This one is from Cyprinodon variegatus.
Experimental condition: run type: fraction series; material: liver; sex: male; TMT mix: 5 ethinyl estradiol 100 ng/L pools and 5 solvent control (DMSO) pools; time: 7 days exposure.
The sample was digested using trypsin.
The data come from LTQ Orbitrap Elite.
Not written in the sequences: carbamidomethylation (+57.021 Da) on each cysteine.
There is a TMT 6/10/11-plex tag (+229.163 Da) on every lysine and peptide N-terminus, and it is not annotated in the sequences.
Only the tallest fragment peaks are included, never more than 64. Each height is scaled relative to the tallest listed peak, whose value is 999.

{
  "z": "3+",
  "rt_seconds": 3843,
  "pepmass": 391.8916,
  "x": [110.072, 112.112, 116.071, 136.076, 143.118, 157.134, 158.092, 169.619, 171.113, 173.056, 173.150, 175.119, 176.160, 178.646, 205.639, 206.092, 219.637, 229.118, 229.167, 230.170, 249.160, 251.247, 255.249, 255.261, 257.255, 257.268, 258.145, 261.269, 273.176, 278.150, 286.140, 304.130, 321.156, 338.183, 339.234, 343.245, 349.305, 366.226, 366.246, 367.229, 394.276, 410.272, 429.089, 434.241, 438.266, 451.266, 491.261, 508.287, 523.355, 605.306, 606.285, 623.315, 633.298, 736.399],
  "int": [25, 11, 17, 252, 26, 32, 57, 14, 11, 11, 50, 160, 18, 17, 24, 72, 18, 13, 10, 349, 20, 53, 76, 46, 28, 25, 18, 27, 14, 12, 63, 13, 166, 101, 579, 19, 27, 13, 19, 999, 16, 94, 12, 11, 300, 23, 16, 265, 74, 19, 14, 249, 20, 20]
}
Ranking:
1. HAIDGLYR, probability 0.99
Mods: only the fixed ones
Calculated mass: 1172.6505 Da
Mass error: +2.1 ppm
Intensity explained: 84%
Bond coverage: 7 of 7
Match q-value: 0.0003
Source protein: Mitochondrial dicarboxylate carrier (A0A3Q2D7N2)
Species: Cyprinodon variegatus
Precursor neutral mass: 1172.653 Da
Stretches of unproven order: none
Peak assignments: 367.229 = b1+, 339.234 = a1+, 230.170 = whole tag, 438.266 = b2+, 508.287 = y4+, 136.076 = Y immonium, 623.315 = y5+, 321.156 = y2-NH3+, 175.119 = y1+, 338.183 = y2+, 410.272 = a2+, 523.355 = a3+, 286.140 = int(IDG), 158.092 = y1-NH3+, 143.118 = int(GL-CO), 110.072 = H immonium, 451.266 = y3+, 736.399 = y6+, 605.306 = y5-H2O+, 219.637 = b2++, 491.261 = y4-NH3+, 606.285 = y5-NH3+, 229.118 = int(ID), 171.113 = int(GL), 173.056 = int(DG), 434.241 = y3-NH3+